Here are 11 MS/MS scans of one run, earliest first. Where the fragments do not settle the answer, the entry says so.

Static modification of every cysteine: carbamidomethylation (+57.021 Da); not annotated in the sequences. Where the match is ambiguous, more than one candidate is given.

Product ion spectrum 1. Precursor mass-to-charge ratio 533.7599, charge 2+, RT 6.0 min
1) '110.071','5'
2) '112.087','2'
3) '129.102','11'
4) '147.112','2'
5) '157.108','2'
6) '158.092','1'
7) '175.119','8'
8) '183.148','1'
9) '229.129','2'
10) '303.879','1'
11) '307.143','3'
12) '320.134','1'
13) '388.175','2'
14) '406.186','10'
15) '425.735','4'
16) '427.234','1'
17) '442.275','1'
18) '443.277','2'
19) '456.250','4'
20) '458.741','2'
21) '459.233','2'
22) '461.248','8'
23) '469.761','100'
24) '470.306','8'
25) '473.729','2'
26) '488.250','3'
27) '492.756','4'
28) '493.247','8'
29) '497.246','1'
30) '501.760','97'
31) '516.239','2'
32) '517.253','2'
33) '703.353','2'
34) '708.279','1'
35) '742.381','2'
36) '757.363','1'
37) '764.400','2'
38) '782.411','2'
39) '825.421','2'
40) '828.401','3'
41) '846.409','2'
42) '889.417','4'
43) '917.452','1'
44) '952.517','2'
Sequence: RM(ox)QEM(ox)IAR - 0.90
Calculated mass: 1065.5059 Da
Bond coverage: 2 of 7
Identified fragments: prec-CH4SO++ (501.760); y1 (175.119); b7-CH4SO (828.401); y2-NH3 (229.129); y1-H2O (157.108); y7-CH4SO (846.409); imm(R-NH3) (112.087); y1-NH3 (158.092); y4-CH4SO (442.275); b5 (708.279); b4-CH4SO (497.246); b6-CH4SO (757.363)

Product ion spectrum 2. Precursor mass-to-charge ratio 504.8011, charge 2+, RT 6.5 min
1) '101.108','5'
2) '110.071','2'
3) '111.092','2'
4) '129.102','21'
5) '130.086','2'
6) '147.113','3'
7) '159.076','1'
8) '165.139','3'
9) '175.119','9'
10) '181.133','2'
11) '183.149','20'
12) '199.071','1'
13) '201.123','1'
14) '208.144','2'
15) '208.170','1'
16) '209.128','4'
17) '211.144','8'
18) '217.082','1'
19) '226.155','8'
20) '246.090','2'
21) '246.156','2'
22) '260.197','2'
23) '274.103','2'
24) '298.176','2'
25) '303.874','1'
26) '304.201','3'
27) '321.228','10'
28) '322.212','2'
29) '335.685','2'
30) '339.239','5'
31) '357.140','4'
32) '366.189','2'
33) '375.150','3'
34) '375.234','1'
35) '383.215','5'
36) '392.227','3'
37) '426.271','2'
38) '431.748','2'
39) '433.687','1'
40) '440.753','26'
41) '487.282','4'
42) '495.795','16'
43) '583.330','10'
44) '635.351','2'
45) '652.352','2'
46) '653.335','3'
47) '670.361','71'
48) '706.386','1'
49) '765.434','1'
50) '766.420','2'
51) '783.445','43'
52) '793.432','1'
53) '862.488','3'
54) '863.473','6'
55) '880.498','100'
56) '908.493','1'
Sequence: KPISSIHAR - 0.99
Calculated mass: 1007.5876 Da
Bond coverage: 7 of 8
Identified fragments: y8 (880.498); y6 (670.361); y7 (783.445); y8++ (440.753); int. PI-CO (183.149); prec-H2O++ (495.795); y5 (583.330); b3-H2O (321.228); y1 (175.119); b2 (226.155); int. PI (211.144); y8-NH3 (863.473); b3 (339.239); a1 (101.108); y3 (383.215); b2-NH3 (209.128); y6-NH3 (653.335); y8-H2O (862.488); y7++ (392.227); y6-H2O (652.352); b2-H2O (208.144); int. PIS (298.176); y6++ (335.685); y3-NH3 (366.189); imm(H) (110.071); y2 (246.156); int. PISSIH (635.351); y8-H2O++ (431.748); b3-NH3 (322.212); y7-NH3 (766.420); b4 (426.271); y7-H2O (765.434); int. IS (201.123)

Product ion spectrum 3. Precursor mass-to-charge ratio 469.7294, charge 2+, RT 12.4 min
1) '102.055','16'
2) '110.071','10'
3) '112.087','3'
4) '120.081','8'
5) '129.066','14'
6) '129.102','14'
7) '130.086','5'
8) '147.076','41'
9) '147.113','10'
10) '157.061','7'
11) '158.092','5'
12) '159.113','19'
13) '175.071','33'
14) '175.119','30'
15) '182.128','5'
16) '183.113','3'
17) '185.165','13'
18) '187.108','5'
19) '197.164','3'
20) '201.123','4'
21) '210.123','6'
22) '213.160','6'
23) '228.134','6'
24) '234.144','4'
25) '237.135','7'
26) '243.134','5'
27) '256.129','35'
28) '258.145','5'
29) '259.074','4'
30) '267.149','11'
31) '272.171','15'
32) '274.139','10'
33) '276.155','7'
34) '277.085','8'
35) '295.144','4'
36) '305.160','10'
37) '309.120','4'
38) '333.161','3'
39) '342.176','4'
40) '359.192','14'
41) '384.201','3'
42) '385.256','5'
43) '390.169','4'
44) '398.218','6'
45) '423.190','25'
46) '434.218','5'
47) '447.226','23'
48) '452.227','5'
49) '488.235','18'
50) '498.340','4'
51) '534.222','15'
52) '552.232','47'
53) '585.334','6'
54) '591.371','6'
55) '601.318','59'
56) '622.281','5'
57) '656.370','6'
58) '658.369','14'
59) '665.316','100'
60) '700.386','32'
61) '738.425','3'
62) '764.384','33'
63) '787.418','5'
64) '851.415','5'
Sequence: SSVLEM(ox)EK - 0.99
Calculated mass: 937.4426 Da
Bond coverage: 7 of 7
Identified fragments: y5 (665.316); y5-CH4SO (601.318); y4 (552.232); a2 (147.076); b3-H2O (256.129); y6 (764.384); b2 (175.071); y6-CH4SO (700.386); y3 (423.190); int. SV-CO (159.113); y4-CH4SO (488.235); imm(E) (102.055); y4-H2O (534.222); y1-H2O (129.102); y3-CH4SO (359.192); int. VL-CO (185.165); y1 (147.113); b3 (274.139); int. EM(ox) (277.085); b2-H2O (157.061); y2 (276.155); int. VL (213.160); y1-NH3 (130.086); y2-H2O (258.145); y7 (851.415); y7-CH4SO (787.418); int. SV (187.108); int. LE (243.134); int. LEM(ox) (390.169); int. EM(ox)-H2O (259.074); y5++ (333.161)

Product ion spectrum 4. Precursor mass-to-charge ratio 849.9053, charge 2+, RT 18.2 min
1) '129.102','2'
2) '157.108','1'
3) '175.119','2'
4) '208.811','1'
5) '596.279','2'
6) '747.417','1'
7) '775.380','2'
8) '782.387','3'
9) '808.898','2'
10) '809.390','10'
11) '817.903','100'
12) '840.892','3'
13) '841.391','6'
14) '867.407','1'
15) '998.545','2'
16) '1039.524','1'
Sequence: RFYEQM(ox)NGPVAGASR - 0.60; or another sequence or form - 0.40
Identified fragments: prec-CH4SO++ (817.903); prec-NH3++ (841.391); prec-H2O++ (840.892); y1 (175.119); b4 (596.279); y11-CH4SO (1039.524); y1-H2O (157.108)

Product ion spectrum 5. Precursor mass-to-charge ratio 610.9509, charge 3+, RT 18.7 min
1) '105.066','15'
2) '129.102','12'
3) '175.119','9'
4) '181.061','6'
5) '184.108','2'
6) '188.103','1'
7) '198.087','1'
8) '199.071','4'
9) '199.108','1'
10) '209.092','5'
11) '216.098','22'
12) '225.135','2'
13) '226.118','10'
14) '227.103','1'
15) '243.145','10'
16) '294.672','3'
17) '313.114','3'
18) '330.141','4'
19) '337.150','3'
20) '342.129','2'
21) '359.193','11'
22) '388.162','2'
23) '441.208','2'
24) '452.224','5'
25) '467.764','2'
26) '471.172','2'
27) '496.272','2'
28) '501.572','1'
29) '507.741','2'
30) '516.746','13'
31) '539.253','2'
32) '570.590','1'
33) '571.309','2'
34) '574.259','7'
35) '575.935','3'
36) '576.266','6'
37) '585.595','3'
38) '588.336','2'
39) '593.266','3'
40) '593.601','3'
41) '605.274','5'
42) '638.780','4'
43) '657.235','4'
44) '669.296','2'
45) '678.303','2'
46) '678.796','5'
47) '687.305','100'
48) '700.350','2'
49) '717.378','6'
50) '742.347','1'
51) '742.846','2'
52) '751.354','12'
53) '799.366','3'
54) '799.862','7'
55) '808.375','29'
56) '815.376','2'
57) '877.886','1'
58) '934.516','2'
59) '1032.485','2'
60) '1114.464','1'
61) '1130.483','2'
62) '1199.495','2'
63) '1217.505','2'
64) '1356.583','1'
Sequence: SQNKPEDEADEWARR - 0.99
Calculated mass: 1829.8293 Da
Bond coverage: 10 of 14
Identified fragments: y11++ (687.305); y13++ (808.375); b2 (216.098); y8++ (516.746); y12++ (751.354); y5++ (359.193); int. NK (243.145); y1 (175.119); y13-NH3++ (799.862); y9++ (574.259); y5 (717.378); int. PE-H2O (209.092); prec-NH3+++ (605.274); y11-NH3++ (678.796); y7++ (452.224); y10++ (638.780); int. PEDEAD (657.235); b3 (330.141); b2-NH3 (199.071); y4++ (294.672); b3-NH3 (313.114); y12-NH3++ (742.846); y4 (588.336); y13+++ (539.253); y4-NH3 (571.309); y11-H2O++ (678.303); y6-NH3 (815.376); int. PED (342.129); b4-NH3 (441.208); y8 (1032.485); y9-NH3 (1130.483); y8-H2O++ (507.741); int. PEDE (471.172); y5-NH3 (700.350); y11-NH3 (1356.583); y12-H2O++ (742.347); b2-H2O (198.087); a2 (188.103); int. PE-CO (199.108); int. PE (227.103); b10 (1114.464)

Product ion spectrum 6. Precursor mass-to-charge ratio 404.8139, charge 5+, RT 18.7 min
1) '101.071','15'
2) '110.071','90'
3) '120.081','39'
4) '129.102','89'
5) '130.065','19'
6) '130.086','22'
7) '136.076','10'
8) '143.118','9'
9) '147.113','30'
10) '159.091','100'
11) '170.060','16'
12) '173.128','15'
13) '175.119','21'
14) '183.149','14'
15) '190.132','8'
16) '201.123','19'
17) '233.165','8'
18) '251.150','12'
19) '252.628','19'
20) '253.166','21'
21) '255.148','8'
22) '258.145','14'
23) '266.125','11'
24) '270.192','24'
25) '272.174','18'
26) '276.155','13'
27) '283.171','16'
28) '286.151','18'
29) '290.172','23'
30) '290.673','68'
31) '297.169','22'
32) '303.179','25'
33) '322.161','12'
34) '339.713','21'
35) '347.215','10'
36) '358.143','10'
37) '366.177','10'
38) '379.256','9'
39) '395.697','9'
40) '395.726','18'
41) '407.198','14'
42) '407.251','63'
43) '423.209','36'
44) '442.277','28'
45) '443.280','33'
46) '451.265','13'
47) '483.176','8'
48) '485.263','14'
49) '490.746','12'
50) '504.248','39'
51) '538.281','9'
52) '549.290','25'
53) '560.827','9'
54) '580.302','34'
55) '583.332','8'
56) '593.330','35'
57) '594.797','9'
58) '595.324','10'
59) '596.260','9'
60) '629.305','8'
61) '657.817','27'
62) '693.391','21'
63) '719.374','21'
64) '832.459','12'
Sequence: IRHWIGCGAHLSKPMEK - 0.99
Calculated mass: 2019.0295 Da
Bond coverage: 14 of 16
Identified fragments: imm(W) (159.091); imm(H) (110.071); y1-H2O (129.102); b3 (407.251); y4 (504.248); b4 (593.330); y1 (147.113); y12++ (657.817); y10++ (549.290); b2 (270.192); y1-NH3 (130.086); b4++ (297.169); y6 (719.374); b2-NH3 (253.166); y4++ (252.628); int. LS (201.123); int. LS-CO (173.128); y3 (407.198); y2-H2O (258.145); y8++ (485.263); y2 (276.155); int. HL (251.150); y7 (832.459); b8++ (490.746); int. GAH (266.125); int. PME (358.143); b10++ (594.797); a3 (379.256); y11++ (629.305); b6+++ (255.148)

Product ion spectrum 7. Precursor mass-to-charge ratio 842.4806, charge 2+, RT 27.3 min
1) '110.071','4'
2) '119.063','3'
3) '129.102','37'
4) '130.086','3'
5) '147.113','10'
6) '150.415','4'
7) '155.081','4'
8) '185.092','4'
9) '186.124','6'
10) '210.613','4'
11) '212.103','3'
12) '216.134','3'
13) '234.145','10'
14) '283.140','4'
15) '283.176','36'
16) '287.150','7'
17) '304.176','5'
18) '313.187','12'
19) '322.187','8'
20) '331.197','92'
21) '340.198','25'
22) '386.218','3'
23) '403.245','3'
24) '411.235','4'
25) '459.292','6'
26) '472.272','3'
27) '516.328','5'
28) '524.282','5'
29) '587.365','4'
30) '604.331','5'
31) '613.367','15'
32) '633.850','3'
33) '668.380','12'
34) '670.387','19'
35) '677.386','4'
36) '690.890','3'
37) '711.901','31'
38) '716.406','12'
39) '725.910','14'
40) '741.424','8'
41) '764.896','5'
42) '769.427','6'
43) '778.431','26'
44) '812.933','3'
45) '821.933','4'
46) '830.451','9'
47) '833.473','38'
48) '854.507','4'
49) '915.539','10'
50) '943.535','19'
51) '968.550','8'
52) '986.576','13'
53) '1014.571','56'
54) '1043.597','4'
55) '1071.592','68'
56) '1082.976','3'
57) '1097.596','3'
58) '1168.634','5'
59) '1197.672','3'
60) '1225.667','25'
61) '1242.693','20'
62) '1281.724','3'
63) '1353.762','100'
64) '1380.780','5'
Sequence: FRVLAENLAGPGKPSK - 0.99
Calculated mass: 1682.9468 Da
Bond coverage: 13 of 15
Identified fragments: b13 (1353.762); y3 (331.197); b10 (1071.592); b9 (1014.571); prec-H2O++ (833.473); y1-H2O (129.102); int. PGK (283.176); int. GPGK (340.198); b12 (1225.667); b8 (943.535); y7 (670.387); y6 (613.367); b14++ (725.910); a9 (986.576); b13-H2O++ (668.380); b6 (716.406); y3-H2O (313.187); y2 (234.145); y1 (147.113); a8 (915.539); b7 (830.451); y8 (741.424); y10 (968.550); b2-NH3 (287.150); int. GK (186.124); b15++ (769.427); y4 (459.292); y14 (1380.780); b4 (516.328); b2 (304.176); b12-H2O++ (604.331); int. GP (155.081); a10 (1043.597); b5 (587.365); int. AGPG (283.140); int. PS (185.092); b13++ (677.386); y9 (854.507); y14++ (690.890); b3-NH3 (386.218); y13 (1281.724); int. GPG (212.103); y11 (1097.596); a12 (1197.672); b3 (403.245); y1-NH3 (130.086); y2-H2O (216.134); b8++ (472.272)

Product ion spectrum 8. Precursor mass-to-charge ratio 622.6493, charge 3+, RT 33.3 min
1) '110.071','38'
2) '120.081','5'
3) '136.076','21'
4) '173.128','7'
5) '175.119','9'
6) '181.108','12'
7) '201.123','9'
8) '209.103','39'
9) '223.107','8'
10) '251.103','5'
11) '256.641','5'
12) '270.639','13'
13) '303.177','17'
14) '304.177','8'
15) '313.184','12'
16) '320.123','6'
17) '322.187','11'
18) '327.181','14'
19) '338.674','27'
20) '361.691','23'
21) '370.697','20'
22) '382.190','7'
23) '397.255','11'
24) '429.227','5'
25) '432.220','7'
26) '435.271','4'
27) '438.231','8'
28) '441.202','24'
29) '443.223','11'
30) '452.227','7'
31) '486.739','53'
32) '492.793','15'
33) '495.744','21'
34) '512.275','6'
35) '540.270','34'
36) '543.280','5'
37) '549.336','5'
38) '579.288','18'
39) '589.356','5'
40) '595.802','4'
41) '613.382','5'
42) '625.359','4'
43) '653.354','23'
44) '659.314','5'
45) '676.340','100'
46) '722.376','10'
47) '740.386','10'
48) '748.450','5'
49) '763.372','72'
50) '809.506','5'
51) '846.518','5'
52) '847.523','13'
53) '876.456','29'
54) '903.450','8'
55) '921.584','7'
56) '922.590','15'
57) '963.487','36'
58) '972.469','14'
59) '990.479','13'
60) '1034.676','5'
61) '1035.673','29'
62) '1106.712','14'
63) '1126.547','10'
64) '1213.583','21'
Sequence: M(ox)RHVISYSLSPFEQR - 0.99
Calculated mass: 1864.9254 Da
Bond coverage: 12 of 14
Identified fragments: y5 (676.340); y6 (763.372); b8-H2O++ (486.739); imm(H) (110.071); y8 (963.487); b4 (540.270); y7 (876.456); y5++ (338.674); b3 (441.202); b6-H2O++ (361.691); b5 (653.354); imm(Y) (136.076); b8++ (495.744); y10 (1213.583); b6++ (370.697); y4 (579.288); y2 (303.177); b8-H2O (972.469); b5++ (327.181); b4++ (270.639); b8 (990.479); b7-H2O++ (443.223); b6 (740.386); y9 (1126.547); b6-H2O (722.376); y1 (175.119); int. IS (201.123); int. SY-CO (223.107); b7 (903.450); y6++ (382.190); b7++ (452.227); y3 (432.220); int. IS-CO (173.128); a4 (512.275); y5-NH3 (659.314); int. SY (251.103); imm(F) (120.081); b9-H2O++ (543.280); b5-CH4SO (589.356); b10++ (595.802); a5 (625.359)
Likely also present: HAIIQALVHLK, charge 2, m/z 621.89; its peaks: b2 (209.103); b3 (322.187); y3 (397.255); b4 (435.271); b8 (846.518); y8 (921.584); y9 (1034.676)

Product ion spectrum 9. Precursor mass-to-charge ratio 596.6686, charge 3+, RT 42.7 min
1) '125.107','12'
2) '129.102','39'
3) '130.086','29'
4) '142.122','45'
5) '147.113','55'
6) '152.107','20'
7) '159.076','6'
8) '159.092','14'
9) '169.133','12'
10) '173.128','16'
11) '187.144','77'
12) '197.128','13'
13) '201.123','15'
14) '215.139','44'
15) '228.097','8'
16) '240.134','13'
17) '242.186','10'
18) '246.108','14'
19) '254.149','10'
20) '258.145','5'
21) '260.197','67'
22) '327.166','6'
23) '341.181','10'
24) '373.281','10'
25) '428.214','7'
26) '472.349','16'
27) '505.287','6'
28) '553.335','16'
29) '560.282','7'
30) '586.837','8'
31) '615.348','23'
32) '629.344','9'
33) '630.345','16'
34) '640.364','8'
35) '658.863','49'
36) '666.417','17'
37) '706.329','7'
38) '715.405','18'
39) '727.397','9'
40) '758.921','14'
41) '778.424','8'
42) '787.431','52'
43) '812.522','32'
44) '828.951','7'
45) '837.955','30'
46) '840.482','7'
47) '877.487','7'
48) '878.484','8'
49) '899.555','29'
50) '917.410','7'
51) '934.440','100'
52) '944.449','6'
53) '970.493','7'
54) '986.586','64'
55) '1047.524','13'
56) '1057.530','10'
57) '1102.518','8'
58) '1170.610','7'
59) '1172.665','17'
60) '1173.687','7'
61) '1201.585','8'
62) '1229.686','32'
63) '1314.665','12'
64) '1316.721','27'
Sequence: LTGSLSGWSSPKDVILK - 0.99
Calculated mass: 1786.9829 Da
Bond coverage: 14 of 16
Identified fragments: y3++ (187.144); y2 (260.197); y9 (986.586); y1 (147.113); y15++ (787.431); y12++ (658.863); b2 (215.139); y1-H2O (129.102); y7 (812.522); y11 (1229.686); y16++ (837.955); y1-NH3 (130.086); y8 (899.555); y12 (1316.721); y11++ (615.348); y13++ (715.405); int. PKDVIL (666.417); y10 (1172.665); int. SL-CO (173.128); y4 (472.349); int. PKDVI (553.335); int. SL (201.123); imm(W) (159.092); y14++ (758.921); int. TGS (246.108); int. GSL-H2O (240.134); b2-H2O (197.128); y3 (373.281); b4-H2O (341.181); y2-H2O (242.186); b3-H2O (254.149); y10++ (586.837); int. TGS-H2O (228.097); y15-H2O++ (778.424); y16-H2O++ (828.951); int. SPKD (428.214); int. TG (159.076); int. GSL (258.145)

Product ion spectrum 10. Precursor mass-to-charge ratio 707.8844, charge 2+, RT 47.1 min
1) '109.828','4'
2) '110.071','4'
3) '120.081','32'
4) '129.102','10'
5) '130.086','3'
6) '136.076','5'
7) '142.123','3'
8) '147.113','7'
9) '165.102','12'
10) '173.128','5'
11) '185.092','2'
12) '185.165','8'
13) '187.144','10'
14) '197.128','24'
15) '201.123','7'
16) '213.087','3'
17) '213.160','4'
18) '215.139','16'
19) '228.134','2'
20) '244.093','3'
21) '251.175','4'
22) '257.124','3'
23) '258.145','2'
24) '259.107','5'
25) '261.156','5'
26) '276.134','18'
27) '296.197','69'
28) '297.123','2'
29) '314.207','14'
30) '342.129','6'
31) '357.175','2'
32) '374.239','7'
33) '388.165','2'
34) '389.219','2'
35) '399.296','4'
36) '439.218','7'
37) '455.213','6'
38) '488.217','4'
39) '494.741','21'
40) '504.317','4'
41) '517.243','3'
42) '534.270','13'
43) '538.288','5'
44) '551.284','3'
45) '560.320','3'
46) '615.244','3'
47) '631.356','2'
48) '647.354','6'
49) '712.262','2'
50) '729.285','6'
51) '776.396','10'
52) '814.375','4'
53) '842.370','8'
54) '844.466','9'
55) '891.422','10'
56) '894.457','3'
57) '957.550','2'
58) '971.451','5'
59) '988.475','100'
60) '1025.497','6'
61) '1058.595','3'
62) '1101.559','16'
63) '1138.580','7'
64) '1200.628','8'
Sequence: LTVLPDEICNLK - 0.99
Calculated mass: 1413.7538 Da
Bond coverage: 9 of 11
Identified fragments: y8 (988.475); b3-H2O (296.197); b2-H2O (197.128); y8++ (494.741); b2 (215.139); y9 (1101.559); b3 (314.207); y4 (534.270); y6 (776.396); y7 (891.422); a2 (187.144); y1-H2O (129.102); int. VL-CO (185.165); y10 (1200.628); y3 (374.239); int. TV (201.123); y1 (147.113); y5 (647.354); int. PDE (342.129); int. PDEICN (729.285); int. LPDE (455.213); int. TV-CO (173.128); y8-NH3 (971.451); int. VL (213.160); y1-NH3 (130.086); y9++ (551.284); int. PDEIC (615.244); int. PD (213.087); y4-NH3 (517.243); int. PD-CO (185.092); int. NL (228.134); int. ICN (388.165)

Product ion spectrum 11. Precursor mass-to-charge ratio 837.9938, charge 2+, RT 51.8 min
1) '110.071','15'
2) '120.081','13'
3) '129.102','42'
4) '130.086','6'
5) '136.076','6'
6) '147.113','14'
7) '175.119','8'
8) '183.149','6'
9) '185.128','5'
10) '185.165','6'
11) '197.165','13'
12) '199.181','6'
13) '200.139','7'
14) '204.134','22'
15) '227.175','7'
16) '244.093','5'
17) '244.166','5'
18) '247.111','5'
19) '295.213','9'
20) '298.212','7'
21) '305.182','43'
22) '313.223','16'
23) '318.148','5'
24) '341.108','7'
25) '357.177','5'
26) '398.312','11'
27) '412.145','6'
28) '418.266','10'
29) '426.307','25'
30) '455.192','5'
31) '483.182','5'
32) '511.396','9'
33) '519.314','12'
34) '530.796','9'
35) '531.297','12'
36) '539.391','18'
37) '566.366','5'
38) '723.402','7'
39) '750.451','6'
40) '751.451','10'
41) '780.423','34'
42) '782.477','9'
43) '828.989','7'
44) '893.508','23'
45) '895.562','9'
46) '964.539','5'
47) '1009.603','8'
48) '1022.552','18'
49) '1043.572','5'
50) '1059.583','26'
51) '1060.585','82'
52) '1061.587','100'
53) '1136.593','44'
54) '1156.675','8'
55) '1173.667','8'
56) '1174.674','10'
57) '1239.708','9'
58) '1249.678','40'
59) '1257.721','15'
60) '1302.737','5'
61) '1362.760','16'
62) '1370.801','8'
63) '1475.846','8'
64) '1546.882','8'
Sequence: KALLLNELGGFTITGK - 0.99
Calculated mass: 1673.9716 Da
Bond coverage: 15 of 15
Identified fragments: y11 (1136.593); y3 (305.182); y1-H2O (129.102); y12 (1249.678); y8 (780.423); b4 (426.307); y9 (893.508); y2 (204.134); y10 (1022.552); b5 (539.391); y13 (1362.760); b3 (313.223); b12 (1257.721); y1 (147.113); imm(F) (120.081); y5 (519.314); a4 (398.312); y4 (418.266); a5 (511.396); b12-H2O (1239.708); b8 (895.562); b3-H2O (295.213); b7 (782.477); b13 (1370.801); y15 (1546.882); y14 (1475.846); b10 (1009.603); b11 (1156.675); y7 (723.402); prec-H2O++ (828.989); int. ALL (298.212); int. LL (227.175); b2 (200.139); int. LL-CO (199.181); y1-NH3 (130.086); int. AL (185.128); int. LNE (357.177); int. NE (244.093)

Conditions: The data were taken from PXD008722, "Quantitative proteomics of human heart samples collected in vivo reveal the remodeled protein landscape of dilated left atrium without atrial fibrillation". The sample is from Homo sapiens. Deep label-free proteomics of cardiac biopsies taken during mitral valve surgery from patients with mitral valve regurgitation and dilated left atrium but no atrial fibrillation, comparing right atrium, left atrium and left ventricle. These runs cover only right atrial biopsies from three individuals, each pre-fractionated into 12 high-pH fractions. Recorded for this sample: material: right atrium biopsy; clinical group: mitral valve regurgitation; fraction: 6. Proteins were proteolysed with trypsin. Note that the data were acquired on Q Exactive with HCD fragmentation.